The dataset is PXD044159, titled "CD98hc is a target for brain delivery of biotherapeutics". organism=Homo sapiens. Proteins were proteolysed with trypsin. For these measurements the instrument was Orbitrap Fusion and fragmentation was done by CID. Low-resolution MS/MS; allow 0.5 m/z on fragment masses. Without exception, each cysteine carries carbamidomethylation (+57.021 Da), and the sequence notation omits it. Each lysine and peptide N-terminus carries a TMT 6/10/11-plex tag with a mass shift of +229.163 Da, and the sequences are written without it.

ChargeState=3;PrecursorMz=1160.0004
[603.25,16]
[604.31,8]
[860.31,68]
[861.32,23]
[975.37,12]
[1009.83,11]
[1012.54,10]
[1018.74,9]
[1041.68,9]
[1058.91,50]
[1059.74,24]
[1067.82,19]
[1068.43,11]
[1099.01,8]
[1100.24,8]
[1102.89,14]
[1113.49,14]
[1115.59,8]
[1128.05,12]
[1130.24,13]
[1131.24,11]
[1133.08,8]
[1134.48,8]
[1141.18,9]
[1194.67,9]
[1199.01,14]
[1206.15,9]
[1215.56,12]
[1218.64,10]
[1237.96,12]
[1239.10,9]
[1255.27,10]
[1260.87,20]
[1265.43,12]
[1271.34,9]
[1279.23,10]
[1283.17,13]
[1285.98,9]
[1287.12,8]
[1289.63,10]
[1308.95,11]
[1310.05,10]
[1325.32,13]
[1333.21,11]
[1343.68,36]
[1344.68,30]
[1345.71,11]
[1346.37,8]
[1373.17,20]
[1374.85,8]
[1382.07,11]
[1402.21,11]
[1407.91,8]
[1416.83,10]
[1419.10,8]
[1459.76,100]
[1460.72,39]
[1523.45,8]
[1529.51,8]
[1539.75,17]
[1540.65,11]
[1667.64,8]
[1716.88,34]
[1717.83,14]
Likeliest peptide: unassigned
Neutral mass: 3476.979 Da